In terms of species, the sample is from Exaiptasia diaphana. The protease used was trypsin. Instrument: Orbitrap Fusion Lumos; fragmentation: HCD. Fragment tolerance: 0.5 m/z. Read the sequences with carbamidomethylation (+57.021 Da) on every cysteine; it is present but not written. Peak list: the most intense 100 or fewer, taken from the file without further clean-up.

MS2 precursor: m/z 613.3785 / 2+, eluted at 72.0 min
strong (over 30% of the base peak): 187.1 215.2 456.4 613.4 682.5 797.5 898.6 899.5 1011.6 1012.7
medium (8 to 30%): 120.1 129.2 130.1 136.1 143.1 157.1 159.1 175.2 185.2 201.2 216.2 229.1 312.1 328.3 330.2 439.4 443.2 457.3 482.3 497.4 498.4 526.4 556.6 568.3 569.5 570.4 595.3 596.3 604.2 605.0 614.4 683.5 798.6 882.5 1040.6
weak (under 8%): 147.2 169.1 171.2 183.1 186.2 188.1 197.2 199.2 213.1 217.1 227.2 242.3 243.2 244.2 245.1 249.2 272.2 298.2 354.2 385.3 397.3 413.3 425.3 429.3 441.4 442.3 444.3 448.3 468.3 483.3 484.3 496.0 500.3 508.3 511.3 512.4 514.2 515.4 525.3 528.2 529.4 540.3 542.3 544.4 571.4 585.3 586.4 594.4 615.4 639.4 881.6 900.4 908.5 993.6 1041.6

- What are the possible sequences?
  {"TLLTDLLPLAR": "99%"}

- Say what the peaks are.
  187.1 (a(2)); 898.6 (y(8)); 215.2 (b(2)); 1011.6 (y(9)); 456.4 (y(4)); 797.5 (y(7)); 899.5 (y(8) 13C); 1012.7 (y(9) 13C); 682.5 (y(6)); 569.5 (y(5)); 798.6 (y(7) 13C); 457.3 (y(4) 13C); 157.1 (y(1)-H2O); 175.2 (y(1)); 328.3 (b(3)); 683.5 (y(6) 13C); 439.4 (y(4)-NH3); 526.4 (b(5)-H2O); 570.4 (y(5) 13C); 229.1 (y(2)-NH3); 429.3 (b(4)); 881.6 (y(8)-NH3); 993.6 (y(9)-H2O); 544.4 (b(5)); 639.4 (b(6)-H2O); 197.2 (b(2)-H2O)

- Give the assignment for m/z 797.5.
  The ion observed at m/z 797.5 is y(7). It represents the last 7 residues (DLLPLAR), charge 1+.

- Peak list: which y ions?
  y1, y4, y5, y6, y7, y8 and y9.

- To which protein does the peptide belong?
  Laminin subunit alpha-1 (A0A913YU16), residues 233 to 243.

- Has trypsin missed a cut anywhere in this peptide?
  No.